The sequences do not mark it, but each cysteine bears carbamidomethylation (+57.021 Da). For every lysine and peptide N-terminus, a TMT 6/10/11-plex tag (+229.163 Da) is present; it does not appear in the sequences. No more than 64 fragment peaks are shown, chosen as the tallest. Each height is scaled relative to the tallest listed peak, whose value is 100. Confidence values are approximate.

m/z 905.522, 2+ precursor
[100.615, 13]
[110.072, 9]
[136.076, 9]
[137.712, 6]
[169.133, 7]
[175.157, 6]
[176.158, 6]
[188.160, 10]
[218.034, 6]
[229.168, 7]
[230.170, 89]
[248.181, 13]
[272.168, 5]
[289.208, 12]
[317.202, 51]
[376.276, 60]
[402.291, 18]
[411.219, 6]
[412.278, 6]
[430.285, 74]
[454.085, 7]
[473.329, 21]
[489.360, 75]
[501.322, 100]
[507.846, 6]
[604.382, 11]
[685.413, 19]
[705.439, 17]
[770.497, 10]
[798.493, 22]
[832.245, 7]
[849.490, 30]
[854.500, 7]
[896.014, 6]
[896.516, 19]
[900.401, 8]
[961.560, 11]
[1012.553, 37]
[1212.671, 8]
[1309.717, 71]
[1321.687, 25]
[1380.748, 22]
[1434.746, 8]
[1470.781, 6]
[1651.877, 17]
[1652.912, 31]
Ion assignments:
376.28 → y1
489.36 → y2
604.38 → y3
705.44 → y4
849.49 → y6
1012.55 → y7
1212.67 → y9
1309.72 → y10
1380.75 → y11
317.20 → b1
430.29 → b2
501.32 → b3
685.41 → b5
798.49 → b6
961.56 → b7
1321.69 → b11
1434.75 → b12
412.28 → b2-H2O
289.21 → a1
402.29 → a2
473.33 → a3
770.50 → a6
896.52 → p-H2O++
136.08 → Imm-Y
230.17 → whole tag
Best candidate: SIAPSIYGSTDIK (99%)
Molecular formula: C76[13C]8H138N16[15N]2O25
Bond coverage: 11 of 12
Source protein: DNA replication licensing factor MCM5 (MCM5, Q5ZKL0)
Residues: 338-350
Organism: Gallus gallus
Precursor neutral mass: 1809.029 Da
Order taken from the database: G8-S9

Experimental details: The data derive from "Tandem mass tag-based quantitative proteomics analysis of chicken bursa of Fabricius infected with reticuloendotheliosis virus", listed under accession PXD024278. The sample comes from Gallus gallus. Peptides were generated by digestion with trypsin. Mass spectrometer: Q Exactive Plus. Fragmentation method: HCD.